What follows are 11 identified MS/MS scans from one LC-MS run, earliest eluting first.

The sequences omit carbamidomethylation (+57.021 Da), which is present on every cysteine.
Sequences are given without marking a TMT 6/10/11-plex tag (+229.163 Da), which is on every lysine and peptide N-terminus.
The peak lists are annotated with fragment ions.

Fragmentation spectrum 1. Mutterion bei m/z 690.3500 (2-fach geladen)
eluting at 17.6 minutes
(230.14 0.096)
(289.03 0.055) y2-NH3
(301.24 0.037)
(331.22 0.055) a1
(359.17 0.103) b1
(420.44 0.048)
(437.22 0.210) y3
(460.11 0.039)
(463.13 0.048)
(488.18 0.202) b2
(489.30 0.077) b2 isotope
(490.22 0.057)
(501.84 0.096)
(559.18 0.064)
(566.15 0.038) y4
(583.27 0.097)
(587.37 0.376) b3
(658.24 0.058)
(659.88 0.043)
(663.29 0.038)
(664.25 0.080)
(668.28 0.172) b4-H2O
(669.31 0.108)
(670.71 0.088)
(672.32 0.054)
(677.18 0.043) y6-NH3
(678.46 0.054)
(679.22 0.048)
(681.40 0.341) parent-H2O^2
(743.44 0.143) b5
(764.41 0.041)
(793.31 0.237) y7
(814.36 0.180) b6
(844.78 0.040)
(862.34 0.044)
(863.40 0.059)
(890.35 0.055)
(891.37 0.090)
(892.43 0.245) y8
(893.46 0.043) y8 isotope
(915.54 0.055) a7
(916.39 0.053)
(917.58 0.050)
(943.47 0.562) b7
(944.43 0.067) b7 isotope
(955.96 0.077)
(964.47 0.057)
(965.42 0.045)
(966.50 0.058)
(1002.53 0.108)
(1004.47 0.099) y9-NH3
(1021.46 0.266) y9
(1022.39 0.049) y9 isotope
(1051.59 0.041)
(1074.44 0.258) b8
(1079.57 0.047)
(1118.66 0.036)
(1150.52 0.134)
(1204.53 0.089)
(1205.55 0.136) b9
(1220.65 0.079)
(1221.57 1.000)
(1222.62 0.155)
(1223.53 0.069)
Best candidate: EEVVGAEMMR (99%)
Calculated mass: 1378.6788 Da
Intensity explained: 53%
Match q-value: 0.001
Precursor neutral mass: 1378.685 Da

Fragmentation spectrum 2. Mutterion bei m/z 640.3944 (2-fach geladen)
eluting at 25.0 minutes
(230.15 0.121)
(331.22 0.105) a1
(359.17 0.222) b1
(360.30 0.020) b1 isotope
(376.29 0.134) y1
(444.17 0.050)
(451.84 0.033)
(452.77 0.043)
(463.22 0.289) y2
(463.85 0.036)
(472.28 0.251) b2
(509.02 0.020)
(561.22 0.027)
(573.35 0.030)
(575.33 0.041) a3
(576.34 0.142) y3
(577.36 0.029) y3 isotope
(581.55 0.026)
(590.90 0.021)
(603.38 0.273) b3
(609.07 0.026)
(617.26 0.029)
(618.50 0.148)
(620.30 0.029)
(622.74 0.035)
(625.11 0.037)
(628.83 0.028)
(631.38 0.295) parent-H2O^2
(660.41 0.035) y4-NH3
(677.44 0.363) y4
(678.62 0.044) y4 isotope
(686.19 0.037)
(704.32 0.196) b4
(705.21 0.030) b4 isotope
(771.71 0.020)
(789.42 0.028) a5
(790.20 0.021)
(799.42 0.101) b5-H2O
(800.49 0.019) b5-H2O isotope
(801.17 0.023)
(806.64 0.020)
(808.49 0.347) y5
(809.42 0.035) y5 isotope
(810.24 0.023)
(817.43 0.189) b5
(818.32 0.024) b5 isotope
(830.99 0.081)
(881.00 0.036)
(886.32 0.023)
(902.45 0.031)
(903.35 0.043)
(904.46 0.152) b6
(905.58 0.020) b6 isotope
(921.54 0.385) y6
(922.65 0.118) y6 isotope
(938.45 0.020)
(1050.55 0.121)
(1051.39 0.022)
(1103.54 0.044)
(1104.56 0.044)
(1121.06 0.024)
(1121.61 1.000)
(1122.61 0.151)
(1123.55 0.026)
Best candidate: ELMTISK (99%)
Calculated mass: 1278.7623 Da
Intensity explained: 60%
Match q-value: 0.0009
Precursor neutral mass: 1278.774 Da

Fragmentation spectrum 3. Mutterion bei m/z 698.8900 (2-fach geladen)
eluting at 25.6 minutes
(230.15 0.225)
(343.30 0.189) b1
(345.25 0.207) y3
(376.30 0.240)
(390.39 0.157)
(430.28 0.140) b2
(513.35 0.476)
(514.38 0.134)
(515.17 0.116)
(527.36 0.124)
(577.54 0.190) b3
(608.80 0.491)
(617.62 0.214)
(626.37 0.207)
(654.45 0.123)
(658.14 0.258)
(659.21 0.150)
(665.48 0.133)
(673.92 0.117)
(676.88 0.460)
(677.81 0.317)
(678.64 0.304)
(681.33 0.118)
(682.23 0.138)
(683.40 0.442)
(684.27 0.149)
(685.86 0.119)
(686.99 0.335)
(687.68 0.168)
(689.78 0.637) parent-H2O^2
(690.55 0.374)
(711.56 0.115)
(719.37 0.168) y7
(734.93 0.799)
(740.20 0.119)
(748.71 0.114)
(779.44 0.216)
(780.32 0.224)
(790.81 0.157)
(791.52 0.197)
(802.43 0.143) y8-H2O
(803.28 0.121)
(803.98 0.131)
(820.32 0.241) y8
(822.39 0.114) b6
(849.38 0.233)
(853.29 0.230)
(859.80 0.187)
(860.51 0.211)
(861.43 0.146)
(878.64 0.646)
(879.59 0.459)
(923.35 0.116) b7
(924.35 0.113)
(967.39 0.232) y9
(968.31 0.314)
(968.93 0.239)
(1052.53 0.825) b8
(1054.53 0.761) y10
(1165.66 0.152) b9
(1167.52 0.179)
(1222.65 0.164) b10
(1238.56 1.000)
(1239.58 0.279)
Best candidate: LSFTGSTEIGR (99%)
Calculated mass: 1395.7561 Da
Intensity explained: 25%
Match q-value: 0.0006
Precursor neutral mass: 1395.765 Da

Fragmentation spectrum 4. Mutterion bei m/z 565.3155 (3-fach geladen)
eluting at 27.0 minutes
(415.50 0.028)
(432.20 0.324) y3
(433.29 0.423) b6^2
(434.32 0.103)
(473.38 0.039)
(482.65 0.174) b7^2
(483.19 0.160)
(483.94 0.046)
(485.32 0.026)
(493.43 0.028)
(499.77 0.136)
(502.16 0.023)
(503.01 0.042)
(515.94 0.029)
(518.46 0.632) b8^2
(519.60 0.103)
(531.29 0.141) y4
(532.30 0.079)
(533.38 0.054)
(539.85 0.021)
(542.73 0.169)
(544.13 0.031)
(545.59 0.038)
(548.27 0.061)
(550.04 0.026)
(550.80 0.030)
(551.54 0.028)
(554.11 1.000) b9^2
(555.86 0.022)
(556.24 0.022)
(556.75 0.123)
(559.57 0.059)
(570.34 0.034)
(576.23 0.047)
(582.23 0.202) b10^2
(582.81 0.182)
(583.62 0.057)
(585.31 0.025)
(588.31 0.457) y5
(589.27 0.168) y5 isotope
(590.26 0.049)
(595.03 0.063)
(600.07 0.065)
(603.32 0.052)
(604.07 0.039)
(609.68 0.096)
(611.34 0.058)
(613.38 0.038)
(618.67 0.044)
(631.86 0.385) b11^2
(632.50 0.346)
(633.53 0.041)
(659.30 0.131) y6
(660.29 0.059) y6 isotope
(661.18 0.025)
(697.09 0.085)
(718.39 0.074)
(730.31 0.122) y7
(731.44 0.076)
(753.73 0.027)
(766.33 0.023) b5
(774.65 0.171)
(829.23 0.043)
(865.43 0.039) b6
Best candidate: DIPPNVVAAGVPCR (90%)
Calculated mass: 1692.9184 Da
Intensity explained: 57%
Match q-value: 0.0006
Precursor neutral mass: 1692.925 Da

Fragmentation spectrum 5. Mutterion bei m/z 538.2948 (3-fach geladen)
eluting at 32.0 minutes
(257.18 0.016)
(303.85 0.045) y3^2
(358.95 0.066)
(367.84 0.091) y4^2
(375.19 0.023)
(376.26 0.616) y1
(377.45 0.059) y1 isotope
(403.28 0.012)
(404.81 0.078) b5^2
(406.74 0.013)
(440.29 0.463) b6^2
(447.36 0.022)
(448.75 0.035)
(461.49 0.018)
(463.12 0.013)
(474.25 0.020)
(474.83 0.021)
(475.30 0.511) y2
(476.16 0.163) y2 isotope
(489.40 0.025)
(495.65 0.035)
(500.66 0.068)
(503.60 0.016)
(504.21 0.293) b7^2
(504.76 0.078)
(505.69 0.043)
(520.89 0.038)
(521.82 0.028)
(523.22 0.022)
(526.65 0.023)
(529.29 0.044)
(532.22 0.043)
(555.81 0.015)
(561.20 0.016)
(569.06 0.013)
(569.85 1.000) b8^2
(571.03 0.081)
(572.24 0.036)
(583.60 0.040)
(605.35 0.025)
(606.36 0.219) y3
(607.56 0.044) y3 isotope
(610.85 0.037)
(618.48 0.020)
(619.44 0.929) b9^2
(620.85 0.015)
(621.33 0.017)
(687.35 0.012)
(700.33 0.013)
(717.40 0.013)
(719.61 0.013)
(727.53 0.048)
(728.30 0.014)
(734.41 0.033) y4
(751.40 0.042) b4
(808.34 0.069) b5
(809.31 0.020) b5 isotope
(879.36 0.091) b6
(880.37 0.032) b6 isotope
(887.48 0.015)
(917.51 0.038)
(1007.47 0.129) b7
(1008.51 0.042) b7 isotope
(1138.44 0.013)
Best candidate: FENMGAQMVK (99%)
Calculated mass: 1611.8519 Da
Intensity explained: 80%
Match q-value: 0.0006
Precursor neutral mass: 1611.863 Da

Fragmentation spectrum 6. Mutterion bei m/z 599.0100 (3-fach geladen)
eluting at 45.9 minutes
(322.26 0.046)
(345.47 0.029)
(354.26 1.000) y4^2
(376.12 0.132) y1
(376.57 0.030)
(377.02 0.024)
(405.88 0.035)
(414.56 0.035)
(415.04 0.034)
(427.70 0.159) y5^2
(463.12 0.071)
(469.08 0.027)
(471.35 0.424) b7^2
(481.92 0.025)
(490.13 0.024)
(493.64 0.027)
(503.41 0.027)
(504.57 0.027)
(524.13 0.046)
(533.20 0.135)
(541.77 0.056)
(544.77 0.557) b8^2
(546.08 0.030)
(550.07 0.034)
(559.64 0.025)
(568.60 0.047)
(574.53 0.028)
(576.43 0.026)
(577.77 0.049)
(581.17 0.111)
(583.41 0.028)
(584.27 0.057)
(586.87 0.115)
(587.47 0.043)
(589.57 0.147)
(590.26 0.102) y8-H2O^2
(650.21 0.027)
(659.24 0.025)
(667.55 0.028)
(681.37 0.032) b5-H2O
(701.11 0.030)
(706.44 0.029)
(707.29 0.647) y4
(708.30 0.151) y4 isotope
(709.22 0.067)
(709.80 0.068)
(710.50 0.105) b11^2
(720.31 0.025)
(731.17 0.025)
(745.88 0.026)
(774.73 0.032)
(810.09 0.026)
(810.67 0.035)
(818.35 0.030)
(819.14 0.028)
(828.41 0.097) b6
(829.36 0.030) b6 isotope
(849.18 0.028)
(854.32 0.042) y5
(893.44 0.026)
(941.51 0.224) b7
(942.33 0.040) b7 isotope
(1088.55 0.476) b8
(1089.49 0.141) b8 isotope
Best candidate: VAPTTELFPM[Oxidation]SK (99%)
Calculated mass: 1794.0003 Da
Intensity explained: 69%
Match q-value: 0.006
Precursor neutral mass: 1794.008 Da

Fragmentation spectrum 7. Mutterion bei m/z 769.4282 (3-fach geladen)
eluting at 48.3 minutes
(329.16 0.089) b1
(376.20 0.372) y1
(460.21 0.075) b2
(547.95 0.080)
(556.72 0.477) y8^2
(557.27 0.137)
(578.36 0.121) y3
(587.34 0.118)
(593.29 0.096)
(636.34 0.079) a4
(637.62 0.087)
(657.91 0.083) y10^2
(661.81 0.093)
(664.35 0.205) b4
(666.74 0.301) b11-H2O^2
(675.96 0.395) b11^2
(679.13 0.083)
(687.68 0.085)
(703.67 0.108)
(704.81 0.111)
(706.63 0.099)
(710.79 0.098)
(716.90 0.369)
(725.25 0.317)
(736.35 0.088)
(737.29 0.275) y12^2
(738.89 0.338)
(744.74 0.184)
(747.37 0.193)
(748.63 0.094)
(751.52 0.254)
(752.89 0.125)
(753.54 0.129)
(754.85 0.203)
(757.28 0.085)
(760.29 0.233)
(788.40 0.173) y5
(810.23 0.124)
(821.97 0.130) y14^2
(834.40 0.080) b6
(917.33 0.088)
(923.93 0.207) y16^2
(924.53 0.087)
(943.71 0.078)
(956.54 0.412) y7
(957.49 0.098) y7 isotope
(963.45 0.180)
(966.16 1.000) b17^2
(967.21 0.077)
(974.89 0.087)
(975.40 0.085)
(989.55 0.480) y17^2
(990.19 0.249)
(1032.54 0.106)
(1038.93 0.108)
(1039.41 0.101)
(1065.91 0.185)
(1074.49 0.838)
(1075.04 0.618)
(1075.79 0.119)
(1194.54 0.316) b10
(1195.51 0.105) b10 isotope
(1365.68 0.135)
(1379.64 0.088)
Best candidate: VMGFIGGTSDRPAPISDK (99%)
Calculated mass: 2305.2506 Da
Intensity explained: 43%
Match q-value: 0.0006
Precursor neutral mass: 2305.263 Da

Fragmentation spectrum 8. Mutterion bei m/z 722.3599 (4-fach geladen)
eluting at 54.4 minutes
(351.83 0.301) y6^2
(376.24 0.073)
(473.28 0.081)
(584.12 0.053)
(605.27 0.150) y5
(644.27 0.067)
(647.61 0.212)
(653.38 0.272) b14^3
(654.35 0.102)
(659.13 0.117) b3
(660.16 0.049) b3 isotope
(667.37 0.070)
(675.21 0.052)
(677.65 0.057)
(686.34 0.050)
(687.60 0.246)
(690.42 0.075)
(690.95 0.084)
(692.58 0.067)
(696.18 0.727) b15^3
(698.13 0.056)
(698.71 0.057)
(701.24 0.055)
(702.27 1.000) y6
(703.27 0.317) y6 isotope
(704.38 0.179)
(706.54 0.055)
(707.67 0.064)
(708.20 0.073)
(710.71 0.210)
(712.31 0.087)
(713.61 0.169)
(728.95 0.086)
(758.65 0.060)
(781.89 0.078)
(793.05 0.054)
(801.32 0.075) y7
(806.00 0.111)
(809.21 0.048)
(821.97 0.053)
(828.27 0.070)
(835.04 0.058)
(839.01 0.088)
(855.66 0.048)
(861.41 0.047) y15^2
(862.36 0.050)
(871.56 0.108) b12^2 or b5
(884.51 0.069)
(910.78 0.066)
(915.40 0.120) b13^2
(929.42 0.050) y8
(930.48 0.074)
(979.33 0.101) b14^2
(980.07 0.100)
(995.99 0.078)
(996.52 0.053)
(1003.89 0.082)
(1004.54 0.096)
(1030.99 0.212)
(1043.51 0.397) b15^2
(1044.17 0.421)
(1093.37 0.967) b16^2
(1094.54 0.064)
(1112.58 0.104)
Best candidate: HYEIVFM[Oxidation]VHPDQSEQVPGMIER (90%)
Calculated mass: 2885.4043 Da
Intensity explained: 52%
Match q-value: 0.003
Precursor neutral mass: 2885.410 Da

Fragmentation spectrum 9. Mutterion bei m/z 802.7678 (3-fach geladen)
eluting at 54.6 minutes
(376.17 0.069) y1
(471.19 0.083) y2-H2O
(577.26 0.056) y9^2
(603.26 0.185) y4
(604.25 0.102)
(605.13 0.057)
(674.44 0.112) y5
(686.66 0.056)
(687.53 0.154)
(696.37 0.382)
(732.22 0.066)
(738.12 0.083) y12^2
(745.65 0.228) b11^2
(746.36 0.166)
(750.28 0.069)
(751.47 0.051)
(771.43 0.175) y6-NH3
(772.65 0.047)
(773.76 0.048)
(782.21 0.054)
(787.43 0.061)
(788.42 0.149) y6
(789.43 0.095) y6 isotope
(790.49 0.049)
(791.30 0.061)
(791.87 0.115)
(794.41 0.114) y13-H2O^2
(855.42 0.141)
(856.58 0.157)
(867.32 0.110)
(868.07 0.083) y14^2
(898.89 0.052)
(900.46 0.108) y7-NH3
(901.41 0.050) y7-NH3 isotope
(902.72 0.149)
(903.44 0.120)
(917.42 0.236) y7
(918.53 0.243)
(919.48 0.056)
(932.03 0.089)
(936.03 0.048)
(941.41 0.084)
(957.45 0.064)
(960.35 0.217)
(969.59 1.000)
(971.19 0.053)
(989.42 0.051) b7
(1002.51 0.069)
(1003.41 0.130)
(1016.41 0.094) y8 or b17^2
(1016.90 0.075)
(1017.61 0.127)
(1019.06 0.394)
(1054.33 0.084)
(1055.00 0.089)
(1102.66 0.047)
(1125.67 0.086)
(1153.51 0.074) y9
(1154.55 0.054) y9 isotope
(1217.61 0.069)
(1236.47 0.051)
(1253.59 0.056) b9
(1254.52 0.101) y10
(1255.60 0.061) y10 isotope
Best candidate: EILSEMGYTHVENAGGLK (99%)
Calculated mass: 2405.2666 Da
Intensity explained: 30%
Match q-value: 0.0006
Precursor neutral mass: 2405.282 Da

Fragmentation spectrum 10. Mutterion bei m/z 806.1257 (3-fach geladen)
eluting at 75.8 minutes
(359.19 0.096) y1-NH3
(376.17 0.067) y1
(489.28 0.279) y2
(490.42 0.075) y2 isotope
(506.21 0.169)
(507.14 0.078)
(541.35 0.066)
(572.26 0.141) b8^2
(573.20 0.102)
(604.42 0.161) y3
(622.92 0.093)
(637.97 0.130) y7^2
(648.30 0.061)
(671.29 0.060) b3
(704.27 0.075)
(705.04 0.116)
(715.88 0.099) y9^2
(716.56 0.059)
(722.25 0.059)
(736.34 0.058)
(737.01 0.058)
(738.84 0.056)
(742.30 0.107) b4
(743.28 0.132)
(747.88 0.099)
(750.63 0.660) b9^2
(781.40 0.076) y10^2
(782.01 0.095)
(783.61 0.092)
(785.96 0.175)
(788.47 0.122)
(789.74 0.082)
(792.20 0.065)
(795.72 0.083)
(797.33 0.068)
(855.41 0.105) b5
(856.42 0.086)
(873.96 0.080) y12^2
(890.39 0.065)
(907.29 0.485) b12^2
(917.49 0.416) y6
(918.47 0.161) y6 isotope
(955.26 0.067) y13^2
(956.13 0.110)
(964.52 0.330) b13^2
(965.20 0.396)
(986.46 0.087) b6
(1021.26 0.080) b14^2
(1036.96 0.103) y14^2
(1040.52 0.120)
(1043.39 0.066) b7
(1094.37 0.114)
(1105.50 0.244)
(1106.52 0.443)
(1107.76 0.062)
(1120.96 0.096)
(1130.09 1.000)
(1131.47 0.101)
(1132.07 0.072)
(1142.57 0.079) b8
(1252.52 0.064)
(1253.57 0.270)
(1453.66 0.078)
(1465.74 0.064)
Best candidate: DYYAIMGVKPTDDLK (99%)
Calculated mass: 2415.3328 Da
Intensity explained: 42%
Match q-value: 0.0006
Precursor neutral mass: 2415.355 Da

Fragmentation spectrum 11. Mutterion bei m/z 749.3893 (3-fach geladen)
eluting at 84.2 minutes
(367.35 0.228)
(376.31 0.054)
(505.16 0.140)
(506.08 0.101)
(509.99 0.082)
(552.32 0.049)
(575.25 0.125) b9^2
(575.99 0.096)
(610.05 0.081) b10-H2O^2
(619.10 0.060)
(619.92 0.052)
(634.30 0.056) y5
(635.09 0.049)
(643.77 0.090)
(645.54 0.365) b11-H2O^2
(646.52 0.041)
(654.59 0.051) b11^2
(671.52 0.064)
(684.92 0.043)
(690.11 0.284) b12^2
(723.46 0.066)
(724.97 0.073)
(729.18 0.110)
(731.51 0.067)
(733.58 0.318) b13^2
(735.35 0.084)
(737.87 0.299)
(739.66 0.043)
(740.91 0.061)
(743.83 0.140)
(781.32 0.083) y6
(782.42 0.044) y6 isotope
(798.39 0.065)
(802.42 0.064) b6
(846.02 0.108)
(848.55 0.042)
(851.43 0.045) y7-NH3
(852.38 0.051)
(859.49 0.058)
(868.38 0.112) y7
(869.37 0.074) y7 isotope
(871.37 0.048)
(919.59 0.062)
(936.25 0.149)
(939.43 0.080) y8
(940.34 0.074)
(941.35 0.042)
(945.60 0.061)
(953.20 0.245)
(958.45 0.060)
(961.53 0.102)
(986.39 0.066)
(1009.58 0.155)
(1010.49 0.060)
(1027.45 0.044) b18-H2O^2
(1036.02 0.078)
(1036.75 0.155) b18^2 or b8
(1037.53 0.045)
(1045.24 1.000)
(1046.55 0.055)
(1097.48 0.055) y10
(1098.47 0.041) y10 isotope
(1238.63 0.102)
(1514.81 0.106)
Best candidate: ASLATESFISAASFQETTR (90%)
Calculated mass: 2245.1429 Da
Intensity explained: 30%
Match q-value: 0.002
Precursor neutral mass: 2245.146 Da

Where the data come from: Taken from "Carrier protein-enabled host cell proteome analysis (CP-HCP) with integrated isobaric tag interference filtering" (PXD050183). Sample species: Escherichia coli. DH5-alpha E. coli grown in LB, lysed, trypsin-digested, TMT-labelled and multiplexed with varying carrier proteome and BSA; analysed on Orbitrap Fusion by data-dependent MS2 or SPS-MS3 with real-time search. Recorded for this sample: strain: DH5-alpha; material: cell lysate digest; medium: LB broth. Peptides were produced with trypsin as the protease. Measured on Orbitrap Fusion (CID). Expect fragment mass errors of up to 0.5 m/z.